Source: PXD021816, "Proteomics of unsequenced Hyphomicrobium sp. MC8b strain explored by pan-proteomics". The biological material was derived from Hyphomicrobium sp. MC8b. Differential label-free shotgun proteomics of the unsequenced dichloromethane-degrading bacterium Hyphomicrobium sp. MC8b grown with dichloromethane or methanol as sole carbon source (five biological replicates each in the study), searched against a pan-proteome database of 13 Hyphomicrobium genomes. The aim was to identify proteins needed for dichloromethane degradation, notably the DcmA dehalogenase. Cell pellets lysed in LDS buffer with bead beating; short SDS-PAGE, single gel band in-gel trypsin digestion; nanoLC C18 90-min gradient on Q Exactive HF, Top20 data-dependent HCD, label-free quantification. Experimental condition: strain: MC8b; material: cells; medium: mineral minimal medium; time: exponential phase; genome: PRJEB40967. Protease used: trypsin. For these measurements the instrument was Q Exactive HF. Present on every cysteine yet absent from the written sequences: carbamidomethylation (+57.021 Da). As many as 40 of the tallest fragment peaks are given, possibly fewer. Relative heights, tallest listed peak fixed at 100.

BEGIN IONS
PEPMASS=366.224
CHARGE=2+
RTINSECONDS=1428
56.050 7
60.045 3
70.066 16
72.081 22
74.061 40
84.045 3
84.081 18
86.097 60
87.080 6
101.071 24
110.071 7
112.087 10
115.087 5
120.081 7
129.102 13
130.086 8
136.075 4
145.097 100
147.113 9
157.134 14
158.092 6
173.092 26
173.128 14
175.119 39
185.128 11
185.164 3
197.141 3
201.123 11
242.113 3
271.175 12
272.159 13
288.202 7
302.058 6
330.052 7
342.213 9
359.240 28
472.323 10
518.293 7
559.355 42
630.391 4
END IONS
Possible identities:
1. TASIAIR (prob. 0.99)
Chemical formula: C31H58N10O10; Calculated monoisotopic mass: 730.4337 Da; Bond coverage: 6 of 6; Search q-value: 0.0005; Order not shown by the fragments: none
Matched peaks: imm S (60.045), a(1) (74.061), imm L/I (86.097), imm R-17 (112.087), a(2) (145.097), internal IA-28 (157.134), y(1)-17 (158.092), b(2) (173.092), internal SI-28 (173.128), y(1) (175.119), internal IA (185.128), internal SI (201.123), b(3)-18 (242.113), y(2)-17 (271.175), internal ASI (272.159), y(2) (288.202), y(3)-17 (342.213), y(3) (359.240), y(4) (472.323), y(5) (559.355), y(6) (630.391)